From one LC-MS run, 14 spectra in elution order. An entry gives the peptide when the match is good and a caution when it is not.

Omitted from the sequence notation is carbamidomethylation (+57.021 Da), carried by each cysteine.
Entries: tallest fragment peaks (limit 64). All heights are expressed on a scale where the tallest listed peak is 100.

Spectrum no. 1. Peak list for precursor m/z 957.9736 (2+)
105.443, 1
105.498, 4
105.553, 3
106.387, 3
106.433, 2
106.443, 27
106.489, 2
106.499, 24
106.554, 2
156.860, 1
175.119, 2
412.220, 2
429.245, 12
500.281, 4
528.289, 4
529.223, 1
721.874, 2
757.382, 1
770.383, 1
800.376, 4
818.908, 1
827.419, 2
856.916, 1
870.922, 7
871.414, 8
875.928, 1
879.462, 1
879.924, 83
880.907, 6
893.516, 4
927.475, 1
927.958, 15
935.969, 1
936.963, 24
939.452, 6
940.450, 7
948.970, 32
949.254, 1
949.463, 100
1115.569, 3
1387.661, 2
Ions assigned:
p-NH3^2: 949.463
p-H2O^2: 948.970
b17^2: 870.922
y4: 528.289
b8: 800.376
y10: 1115.569
y1: 175.119
b14: 1387.661
y16^2: 827.419
y14^2: 721.874
y16-NH3^2: 818.908
y15-NH3^2: 770.383
y17-NH3^2: 875.928
Match: FNPNGGGRPGGYGRPQQR
Chance of being right: 90%
Modified residues: none | Precursor mass error: -1.6 ppm | Neutral mass: 1913.933 Da | Order not shown by the fragments: F1-N2, P3-N4, G5-R8, P9-R14, P15-Q17

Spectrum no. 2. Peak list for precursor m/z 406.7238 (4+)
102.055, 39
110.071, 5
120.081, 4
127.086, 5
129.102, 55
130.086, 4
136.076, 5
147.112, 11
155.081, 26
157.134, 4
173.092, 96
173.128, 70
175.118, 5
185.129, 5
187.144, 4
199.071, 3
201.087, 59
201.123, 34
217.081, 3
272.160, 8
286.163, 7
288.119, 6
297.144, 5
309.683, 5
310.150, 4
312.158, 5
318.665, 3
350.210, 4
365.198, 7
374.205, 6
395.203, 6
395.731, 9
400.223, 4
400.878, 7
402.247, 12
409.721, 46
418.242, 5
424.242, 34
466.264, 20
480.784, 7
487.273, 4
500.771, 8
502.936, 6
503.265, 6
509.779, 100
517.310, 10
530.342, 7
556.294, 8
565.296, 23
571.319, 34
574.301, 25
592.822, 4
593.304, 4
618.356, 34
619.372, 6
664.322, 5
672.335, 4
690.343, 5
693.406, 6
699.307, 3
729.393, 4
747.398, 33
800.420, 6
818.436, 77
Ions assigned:
y8^2: 424.242
y4: 402.247
y7^2: 395.731
y9^2: 480.784
b3: 365.198
y5: 530.342
y6: 693.406
y1: 175.118
b6: 664.322
b5^2: 297.144
Imm-H: 110.071
Imm-Y: 136.076
Match: VQHNNAIGPYKGGIR
Chance of being right: 90%
Modified residues: none | Precursor mass error: +1.2 ppm | Neutral mass: 1622.866 Da | Order not shown by the fragments: V1-H3, G12-I14
Probably mixed in: AESLAETVRDK (3+), giving y1 147.112, b2 201.087, b3 288.119, y3 418.242, y4 517.310, y5 618.356, y6 747.398, y7 818.436

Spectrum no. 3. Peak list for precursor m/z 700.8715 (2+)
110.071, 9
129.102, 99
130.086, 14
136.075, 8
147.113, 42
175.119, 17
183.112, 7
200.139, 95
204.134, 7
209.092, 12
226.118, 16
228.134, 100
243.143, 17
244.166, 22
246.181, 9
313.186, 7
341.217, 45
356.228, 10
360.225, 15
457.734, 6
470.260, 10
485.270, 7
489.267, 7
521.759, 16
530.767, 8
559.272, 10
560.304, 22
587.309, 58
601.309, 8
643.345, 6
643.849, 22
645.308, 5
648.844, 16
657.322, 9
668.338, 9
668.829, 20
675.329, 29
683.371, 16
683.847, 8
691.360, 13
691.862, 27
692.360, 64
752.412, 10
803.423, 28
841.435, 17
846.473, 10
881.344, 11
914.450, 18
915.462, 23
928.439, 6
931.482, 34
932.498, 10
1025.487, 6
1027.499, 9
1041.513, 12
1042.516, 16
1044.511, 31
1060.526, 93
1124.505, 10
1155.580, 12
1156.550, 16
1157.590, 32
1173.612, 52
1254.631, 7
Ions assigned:
b2: 228.134
y1-H2O: 129.102
a2: 200.139
y9: 1060.526
p-NH3^2: 692.360
y10^2: 587.309
y10: 1173.612
b3: 341.217
y1: 147.113
y8: 931.482
y6: 675.329
y7: 803.423
p-H2O^2: 691.862
y11^2: 643.849
y5: 560.304
y8-NH3: 914.450
b7: 841.435
y9-H2O^2: 521.759
y9-H2O: 1042.516
y3: 360.225
y1-NH3: 130.086
b9: 1041.513
b4: 470.260
y6-H2O: 657.322
y2: 246.181
y9^2: 530.767
b11: 1254.631
y4: 489.267
y8-NH3^2: 457.734
Match: NLIEQKDAENVK
Chance of being right: 99%
Modified residues: none | Precursor mass error: -1.6 ppm | Neutral mass: 1399.728 Da | Order not shown by the fragments: none

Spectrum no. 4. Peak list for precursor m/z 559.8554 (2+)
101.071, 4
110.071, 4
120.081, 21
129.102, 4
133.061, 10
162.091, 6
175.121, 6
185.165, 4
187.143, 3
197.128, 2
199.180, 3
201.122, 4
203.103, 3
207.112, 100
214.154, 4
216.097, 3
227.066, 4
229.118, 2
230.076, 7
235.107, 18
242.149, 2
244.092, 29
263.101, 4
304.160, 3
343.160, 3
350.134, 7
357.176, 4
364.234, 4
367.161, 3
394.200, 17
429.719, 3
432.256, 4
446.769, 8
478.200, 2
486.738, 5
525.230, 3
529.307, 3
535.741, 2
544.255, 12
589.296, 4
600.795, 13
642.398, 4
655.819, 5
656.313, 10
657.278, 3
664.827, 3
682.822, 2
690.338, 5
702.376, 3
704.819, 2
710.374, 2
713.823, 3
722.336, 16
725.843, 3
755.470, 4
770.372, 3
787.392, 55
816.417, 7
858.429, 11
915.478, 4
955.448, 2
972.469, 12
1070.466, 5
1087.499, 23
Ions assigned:
y7^2: 446.769
b3: 364.234
y6: 755.470
y3: 432.256
y5: 642.398
Imm-H: 110.071
y1-H2O: 129.102
a2: 199.180
y4: 529.307
Match: LIHIIPERK
Chance of being right: 90%
Modified residues: none | Precursor mass error: -0.8 ppm | Neutral mass: 1117.696 Da | Order not shown by the fragments: E7-K9

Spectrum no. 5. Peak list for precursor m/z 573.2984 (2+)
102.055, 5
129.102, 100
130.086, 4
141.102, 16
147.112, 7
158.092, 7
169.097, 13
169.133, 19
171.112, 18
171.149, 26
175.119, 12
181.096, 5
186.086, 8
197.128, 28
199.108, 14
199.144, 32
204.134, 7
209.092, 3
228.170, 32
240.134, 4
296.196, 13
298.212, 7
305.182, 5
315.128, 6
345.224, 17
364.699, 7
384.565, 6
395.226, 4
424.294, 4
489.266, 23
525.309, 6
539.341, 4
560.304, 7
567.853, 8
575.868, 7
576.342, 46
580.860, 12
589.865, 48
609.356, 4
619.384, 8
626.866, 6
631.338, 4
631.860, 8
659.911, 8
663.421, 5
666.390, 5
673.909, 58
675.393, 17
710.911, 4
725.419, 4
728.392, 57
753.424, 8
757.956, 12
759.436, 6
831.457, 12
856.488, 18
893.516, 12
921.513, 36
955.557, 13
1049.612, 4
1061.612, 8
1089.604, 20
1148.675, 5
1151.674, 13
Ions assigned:
y1-H2O: 129.102
y7: 831.457
b2: 186.086
y5: 619.384
a2: 158.092
y1: 147.112
b3: 315.128
Imm-E: 102.055
y1-NH3: 130.086
Match: NAEPDPVYIK
Chance of being right: 90%
Modified residues: none | Precursor mass error: +5.1 ppm | Neutral mass: 1144.582 Da | Order not shown by the fragments: N1-A2, P4-D5, P6-I9
Probably mixed in: VVVKPVTRPTTPAPAPTPVVKPAAPSTGK (5+), giving b2 199.144, y2 204.134, b3 298.212, y3 305.182, y5 489.266, y6 560.304, y7 631.338, y8 728.392, y9 856.488, y10 955.557, y12 1151.674

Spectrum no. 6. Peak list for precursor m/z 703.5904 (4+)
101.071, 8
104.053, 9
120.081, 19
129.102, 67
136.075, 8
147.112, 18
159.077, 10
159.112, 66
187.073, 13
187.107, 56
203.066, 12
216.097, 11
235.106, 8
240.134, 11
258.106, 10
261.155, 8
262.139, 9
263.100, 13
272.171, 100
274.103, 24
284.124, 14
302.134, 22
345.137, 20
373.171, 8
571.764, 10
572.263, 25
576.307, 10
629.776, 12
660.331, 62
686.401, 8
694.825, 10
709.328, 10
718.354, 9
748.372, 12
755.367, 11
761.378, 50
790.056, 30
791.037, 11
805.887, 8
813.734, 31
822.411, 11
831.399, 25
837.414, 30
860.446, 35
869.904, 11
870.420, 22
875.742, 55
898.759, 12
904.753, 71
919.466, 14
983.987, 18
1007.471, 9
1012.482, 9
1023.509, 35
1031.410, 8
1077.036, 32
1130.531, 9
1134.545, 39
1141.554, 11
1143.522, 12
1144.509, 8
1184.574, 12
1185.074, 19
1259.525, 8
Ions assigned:
y1-H2O: 129.102
a2: 159.112
y6: 660.331
b2: 187.107
y7: 761.378
y8: 860.446
y9: 1023.509
y19^2: 1077.036
y22^3: 813.734
y23^3: 837.414
y21^3: 790.056
internal SDA: 274.103
b3: 302.134
internal SDAA: 345.137
y21^2 isotope: 1185.074
y1: 147.112
y18^2: 983.987
b3-H2O: 284.124
y17^2: 919.466
internal DA: 187.073
y14^2: 748.372
internal SD: 203.066
y21^2: 1184.574
internal SQ: 216.097
internal DAA: 258.106
y10^2: 576.307
internal AS: 159.077
y19^3: 718.354
Imm-Y: 136.075
y15^2: 805.887
b4: 373.171
Imm-Q: 101.071
y2: 261.155
Match: VSDAASQWEVKDGSAEKYVTPSTNNK
Chance of being right: 99%
Modified residues: none | Precursor mass error: -1.2 ppm | Source protein: Lamin tail domain-containing protein (DWX27_04505, A0A415A8L3) | Neutral mass: 2810.332 Da | Order not shown by the fragments: V1-S2, S6-Q7, V10-K11, G13-E16, P21-N24

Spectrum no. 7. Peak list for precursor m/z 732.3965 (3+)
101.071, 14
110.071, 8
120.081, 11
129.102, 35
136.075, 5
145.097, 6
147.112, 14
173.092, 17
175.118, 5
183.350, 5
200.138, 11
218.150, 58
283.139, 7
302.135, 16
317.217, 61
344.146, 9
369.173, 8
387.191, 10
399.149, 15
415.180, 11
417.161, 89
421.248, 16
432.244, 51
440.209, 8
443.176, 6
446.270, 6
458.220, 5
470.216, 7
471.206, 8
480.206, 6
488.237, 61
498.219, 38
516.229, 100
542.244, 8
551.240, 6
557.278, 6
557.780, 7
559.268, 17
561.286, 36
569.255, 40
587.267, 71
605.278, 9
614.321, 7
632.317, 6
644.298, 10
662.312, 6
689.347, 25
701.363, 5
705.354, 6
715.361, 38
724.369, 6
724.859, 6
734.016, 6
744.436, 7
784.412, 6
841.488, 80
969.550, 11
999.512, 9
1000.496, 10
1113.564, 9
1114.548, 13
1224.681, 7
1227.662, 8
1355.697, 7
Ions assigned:
y8: 841.488
y8^2: 421.248
Imm-Q: 101.071
y9: 969.550
b10: 999.512
b11: 1113.564
y7: 744.436
b11^2 isotope: 557.780
y4: 446.270
b11^2: 557.278
b8: 784.412
y1: 175.118
Match: KVVVDAGDSQNLQPGQIVTAR
Chance of being right: 90%
Modified residues: none | Precursor mass error: -1.3 ppm | Source protein: DNA-directed RNA polymerase subunit beta' (rpoC, A0A139L2T7) | Neutral mass: 2194.168 Da | Order not shown by the fragments: K1-D8, S9-Q10, G15-I17, V18-A20

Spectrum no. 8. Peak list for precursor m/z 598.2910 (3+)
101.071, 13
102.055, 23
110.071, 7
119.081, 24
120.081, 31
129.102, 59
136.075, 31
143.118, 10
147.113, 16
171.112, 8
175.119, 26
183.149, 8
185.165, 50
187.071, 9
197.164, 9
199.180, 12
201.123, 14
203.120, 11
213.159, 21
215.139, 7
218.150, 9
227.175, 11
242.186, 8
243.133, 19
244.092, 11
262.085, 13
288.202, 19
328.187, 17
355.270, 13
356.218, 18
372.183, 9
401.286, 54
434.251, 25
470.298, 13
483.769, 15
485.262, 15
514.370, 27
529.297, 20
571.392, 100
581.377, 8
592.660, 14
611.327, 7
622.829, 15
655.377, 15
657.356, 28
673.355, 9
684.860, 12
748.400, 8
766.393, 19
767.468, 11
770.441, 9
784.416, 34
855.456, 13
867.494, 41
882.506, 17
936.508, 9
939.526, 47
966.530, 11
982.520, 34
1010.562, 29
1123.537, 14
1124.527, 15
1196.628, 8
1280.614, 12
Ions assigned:
y1-H2O: 129.102
Imm-F: 120.081
Imm-Y: 136.075
Imm-E: 102.055
y13^2: 766.393
y1: 147.113
y2-NH3: 201.123
b2: 262.085
y12^2: 684.860
y8: 936.508
y2: 218.150
y11^2: 611.327
Imm-H: 110.071
Match: TCYFGDIHEELPIAK
Chance of being right: 90%
Modified residues: only the fixed ones | Precursor mass error: +0.6 ppm | Neutral mass: 1791.851 Da | Order not shown by the fragments: T1-C2, G5-I7, H8-I13
Probably mixed in: VIDPLGAPLDGK (2+), giving b2 213.159, b3 328.187, y5 529.297, y7 657.356, y8 770.441, y9 867.494, y10 982.520

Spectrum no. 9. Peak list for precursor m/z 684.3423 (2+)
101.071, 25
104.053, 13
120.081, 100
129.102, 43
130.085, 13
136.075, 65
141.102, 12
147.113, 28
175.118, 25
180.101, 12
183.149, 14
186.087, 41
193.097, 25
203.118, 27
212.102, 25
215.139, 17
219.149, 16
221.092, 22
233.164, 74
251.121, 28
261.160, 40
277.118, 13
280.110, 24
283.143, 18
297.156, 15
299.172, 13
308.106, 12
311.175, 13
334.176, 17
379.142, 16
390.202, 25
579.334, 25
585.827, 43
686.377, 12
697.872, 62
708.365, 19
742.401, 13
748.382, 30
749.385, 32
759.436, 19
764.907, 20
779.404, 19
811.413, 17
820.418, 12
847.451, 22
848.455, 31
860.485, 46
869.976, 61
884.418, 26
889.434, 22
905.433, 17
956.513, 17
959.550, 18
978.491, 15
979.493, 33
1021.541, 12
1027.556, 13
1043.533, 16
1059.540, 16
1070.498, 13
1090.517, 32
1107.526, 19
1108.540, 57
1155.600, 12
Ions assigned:
Imm-F: 120.081
a2: 233.164
y1-H2O: 129.102
b2: 261.160
y10-NH3: 1090.517
y7: 748.382
y1: 147.113
b3: 390.202
y8: 847.451
y10: 1107.526
y9: 978.491
y1-NH3: 130.085
Imm-M: 104.053
Match: LFEMVNSTDLAK
Chance of being right: 90%
Modified residues: none | Precursor mass error: -7.5 ppm | Neutral mass: 1366.670 Da | Order not shown by the fragments: L1-F2, N6-A11

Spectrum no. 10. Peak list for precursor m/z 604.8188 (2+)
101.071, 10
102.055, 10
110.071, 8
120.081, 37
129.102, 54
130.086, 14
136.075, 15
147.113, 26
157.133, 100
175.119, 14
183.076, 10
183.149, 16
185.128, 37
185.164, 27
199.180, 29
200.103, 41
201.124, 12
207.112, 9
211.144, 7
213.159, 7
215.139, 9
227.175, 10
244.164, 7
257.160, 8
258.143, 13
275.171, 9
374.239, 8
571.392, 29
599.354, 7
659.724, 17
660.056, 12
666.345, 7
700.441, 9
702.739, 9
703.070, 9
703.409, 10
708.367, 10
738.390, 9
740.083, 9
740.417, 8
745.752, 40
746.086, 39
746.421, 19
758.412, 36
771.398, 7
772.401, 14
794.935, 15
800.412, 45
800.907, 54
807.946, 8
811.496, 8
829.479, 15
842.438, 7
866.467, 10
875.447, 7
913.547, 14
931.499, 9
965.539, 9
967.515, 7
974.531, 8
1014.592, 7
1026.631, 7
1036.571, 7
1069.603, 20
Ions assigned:
y1-H2O: 129.102
Imm-F: 120.081
y1: 147.113
y1-NH3: 130.086
Imm-E: 102.055
y6: 703.409
a2: 207.112
y9: 974.531
Match: FSAAEWVSAIK
Chance of being right: 90%
Modified residues: none | Precursor mass error: -0.6 ppm | Neutral mass: 1207.623 Da | Order not shown by the fragments: F1-S2, A3-E5, W6-I10

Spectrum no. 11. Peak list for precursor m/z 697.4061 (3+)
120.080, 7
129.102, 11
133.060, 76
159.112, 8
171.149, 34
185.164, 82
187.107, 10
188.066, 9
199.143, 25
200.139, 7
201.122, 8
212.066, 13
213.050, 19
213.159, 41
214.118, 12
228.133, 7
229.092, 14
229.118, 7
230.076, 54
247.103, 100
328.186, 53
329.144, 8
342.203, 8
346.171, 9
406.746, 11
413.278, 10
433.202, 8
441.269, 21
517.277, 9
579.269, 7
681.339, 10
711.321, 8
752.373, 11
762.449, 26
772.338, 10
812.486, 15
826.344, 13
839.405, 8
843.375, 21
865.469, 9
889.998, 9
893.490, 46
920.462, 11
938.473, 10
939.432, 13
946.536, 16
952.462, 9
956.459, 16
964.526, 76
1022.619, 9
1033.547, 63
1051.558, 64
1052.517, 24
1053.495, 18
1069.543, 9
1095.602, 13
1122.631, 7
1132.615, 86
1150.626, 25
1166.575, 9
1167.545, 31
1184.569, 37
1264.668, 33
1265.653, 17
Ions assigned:
a2: 171.149
b2: 199.143
y17^2: 946.536
y7: 812.486
y10: 1095.602
y1-H2O: 129.102
y7^2: 406.746
y16^2: 889.998
Match: VVLAILKEEPDAPVEQVIK
Chance of being right: 60%
Neutral mass: 2089.196 Da

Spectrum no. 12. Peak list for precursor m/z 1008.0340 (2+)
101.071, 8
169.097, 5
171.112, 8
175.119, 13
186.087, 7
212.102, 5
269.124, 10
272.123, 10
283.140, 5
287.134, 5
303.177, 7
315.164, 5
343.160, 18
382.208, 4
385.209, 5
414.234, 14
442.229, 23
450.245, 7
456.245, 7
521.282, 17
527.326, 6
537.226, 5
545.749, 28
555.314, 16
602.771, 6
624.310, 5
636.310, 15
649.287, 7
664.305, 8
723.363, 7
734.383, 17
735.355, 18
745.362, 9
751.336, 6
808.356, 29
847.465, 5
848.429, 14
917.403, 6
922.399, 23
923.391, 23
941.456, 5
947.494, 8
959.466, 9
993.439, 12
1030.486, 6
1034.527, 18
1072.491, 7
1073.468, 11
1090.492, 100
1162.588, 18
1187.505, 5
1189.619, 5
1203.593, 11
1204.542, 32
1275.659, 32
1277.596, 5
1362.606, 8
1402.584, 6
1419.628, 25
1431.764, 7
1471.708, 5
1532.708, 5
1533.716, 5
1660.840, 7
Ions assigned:
y11: 1275.659
y9: 1034.527
y6: 735.355
y10: 1162.588
y7: 848.429
y1: 175.119
Imm-Q: 101.071
y5: 664.305
y8: 947.494
y15: 1660.840
b7-NH3: 723.363
y13: 1431.764
y2-NH3: 287.134
internal QSV: 315.164
Match: ILQDNGVLQSVIASCLER
Chance of being right: 99%
Modified residues: only the fixed ones | Precursor mass error: +0.9 ppm | Source protein: 3-deoxy-D-manno-octulosonate 8-phosphate phosphatase KdsC (DWX27_21055, A0A415NDG0) | Neutral mass: 2014.053 Da | Order not shown by the fragments: I1-Q3, D4-N5, G6-V7, S14-E17
Probably mixed in: VADGVISTSEMIGQTLGSANPANGDDAFQR (3+), giving b2 171.112, y2 303.177, b4 343.160, b5 442.229, y3 450.245, y4 521.282, b6 555.314, y5 636.310, y6 751.336, y7 808.356, y8 922.399, b10 959.466, y9 993.439, y10 1090.492, b12 1203.593, y13 1362.606, y14 1419.628, y15 1532.708

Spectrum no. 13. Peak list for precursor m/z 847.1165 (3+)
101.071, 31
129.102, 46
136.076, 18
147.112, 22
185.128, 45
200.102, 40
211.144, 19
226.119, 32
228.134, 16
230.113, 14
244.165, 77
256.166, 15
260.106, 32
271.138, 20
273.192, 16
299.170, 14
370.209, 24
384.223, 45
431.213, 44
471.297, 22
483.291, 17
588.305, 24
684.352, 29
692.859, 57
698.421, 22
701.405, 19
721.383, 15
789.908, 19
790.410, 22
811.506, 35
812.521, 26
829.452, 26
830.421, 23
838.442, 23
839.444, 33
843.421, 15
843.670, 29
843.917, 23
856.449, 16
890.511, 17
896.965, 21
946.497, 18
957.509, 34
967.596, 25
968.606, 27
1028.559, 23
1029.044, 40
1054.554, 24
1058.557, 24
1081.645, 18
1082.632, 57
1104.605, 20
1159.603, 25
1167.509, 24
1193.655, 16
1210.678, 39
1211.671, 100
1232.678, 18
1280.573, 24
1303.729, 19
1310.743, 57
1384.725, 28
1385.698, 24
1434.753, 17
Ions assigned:
y13^2: 692.859
y9: 957.509
Imm-Q: 101.071
y13-NH3^2: 684.352
y13: 1384.725
y7: 829.452
y11: 1159.603
y10: 1058.557
y5: 588.305
b8-H2O: 838.442
y6: 701.405
b8: 856.449
Match: ETVGIENLISVPQTTGAQLADNLR
Chance of being right: 90%
Modified residues: none | Precursor mass error: -0.5 ppm | Neutral mass: 2538.328 Da | Order not shown by the fragments: E1-L8, I9-V11, P12-Q13, G16-A17, A20-R24
Probably mixed in: IAAQVENGVLNINLPK (2+), giving y1 147.112, b2 185.128, y2 244.165, b3 256.166, b4 384.223, b5 483.291, y6 698.421, y7 811.506, y9 967.596, y11 1210.678

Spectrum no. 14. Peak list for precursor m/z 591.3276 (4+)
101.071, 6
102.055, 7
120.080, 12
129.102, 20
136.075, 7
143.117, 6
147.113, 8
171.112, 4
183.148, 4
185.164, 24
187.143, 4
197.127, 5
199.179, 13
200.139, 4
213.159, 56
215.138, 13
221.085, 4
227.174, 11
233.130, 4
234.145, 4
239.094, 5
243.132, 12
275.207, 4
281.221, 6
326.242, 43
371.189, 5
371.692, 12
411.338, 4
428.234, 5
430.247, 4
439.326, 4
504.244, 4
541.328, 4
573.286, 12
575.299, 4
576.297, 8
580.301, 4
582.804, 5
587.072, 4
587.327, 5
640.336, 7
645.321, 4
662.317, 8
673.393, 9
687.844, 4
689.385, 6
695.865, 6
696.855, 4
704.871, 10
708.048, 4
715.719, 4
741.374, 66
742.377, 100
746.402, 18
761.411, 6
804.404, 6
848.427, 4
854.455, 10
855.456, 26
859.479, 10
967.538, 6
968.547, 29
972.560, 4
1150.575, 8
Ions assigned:
y1-H2O: 129.102
y13^2: 704.871
y1: 147.113
Imm-E: 102.055
a2: 143.117
y14^2: 761.411
Imm-Q: 101.071
y13-H2O^2: 695.865
p-NH3^4 isotope: 587.327
b2: 171.112
b5: 541.328
p-NH3^4: 587.072
y2: 234.145
Match: GLKLEQATIEM(ox)LGTADKITVSK
Chance of being right: 80%
Not ruled out: GLKLEQATIEM(ox)LGTADKVTVTK [10%]
Neutral mass: 2361.281 Da
Probably mixed in: VLILPAPAEEK (2+), giving b2 213.159, b3 326.242, b4 439.326, y5 573.286, y7 741.374, y8 854.455, y9 967.538

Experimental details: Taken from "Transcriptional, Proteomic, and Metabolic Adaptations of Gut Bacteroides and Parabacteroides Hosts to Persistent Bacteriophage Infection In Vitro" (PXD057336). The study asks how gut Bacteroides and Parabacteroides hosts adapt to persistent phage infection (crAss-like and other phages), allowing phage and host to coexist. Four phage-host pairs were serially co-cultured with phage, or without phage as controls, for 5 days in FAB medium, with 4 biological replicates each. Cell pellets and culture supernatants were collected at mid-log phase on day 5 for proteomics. Digestion was done with trypsin. Acquisition: HCD on Orbitrap Exploris 480.